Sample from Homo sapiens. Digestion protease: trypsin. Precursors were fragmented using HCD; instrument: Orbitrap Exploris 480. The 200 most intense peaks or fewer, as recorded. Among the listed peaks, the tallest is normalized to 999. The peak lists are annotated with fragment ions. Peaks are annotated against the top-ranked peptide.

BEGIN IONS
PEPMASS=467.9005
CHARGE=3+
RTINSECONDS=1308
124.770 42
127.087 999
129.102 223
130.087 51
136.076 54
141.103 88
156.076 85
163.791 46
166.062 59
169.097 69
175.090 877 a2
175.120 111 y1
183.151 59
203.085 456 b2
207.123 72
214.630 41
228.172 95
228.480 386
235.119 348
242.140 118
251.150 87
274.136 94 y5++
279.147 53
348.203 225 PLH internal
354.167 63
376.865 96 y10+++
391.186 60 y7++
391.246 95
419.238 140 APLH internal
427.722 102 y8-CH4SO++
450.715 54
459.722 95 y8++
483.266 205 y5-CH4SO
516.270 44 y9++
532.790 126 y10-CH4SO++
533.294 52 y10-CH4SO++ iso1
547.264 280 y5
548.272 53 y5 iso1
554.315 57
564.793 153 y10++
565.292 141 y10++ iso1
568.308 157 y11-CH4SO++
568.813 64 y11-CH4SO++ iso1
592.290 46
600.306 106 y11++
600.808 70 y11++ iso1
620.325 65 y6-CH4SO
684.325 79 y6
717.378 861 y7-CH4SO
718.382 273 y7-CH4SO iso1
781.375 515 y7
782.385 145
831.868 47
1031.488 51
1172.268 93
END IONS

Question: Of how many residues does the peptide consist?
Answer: 13 amino acid residues.

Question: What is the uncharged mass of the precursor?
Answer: 1400.680 Da [(m/z − 1.00728) × 3].

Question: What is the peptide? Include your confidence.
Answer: {"AMAPLHPHPAGM(ox)R": 0.99}